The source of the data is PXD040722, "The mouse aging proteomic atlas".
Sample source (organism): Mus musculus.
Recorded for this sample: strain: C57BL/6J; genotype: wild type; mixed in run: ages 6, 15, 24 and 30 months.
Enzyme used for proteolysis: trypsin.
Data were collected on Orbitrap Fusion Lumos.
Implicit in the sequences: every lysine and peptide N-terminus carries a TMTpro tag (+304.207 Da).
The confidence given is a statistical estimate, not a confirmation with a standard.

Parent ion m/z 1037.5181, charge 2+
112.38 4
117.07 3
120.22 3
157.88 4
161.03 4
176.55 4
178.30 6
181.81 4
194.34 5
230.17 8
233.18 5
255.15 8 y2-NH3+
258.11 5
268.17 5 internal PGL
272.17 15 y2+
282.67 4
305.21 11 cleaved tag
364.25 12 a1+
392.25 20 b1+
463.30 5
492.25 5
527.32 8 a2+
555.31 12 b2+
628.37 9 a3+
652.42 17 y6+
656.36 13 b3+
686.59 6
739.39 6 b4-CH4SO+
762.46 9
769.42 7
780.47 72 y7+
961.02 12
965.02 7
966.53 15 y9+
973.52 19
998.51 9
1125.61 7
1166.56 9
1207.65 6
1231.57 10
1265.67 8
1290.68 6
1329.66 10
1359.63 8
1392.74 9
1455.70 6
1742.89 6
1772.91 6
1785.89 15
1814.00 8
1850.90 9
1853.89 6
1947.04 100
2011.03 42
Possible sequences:
#1 SYTM(+15.99)M(+15.99)GTADQPGLIPR | 0.90
PTMs: oxidation on M4 and oxidation on M5 | Chemical formula: C82[13C]7H145N21[15N]2O29S2 | Calculated monoisotopic mass: 2073.0196 Da | Mass error: +1.0 ppm | Explained intensity: 35% | Organism: Mus musculus | Residues the ladder does not order: M4-T7, A8-D9, P11-I14, P15-R16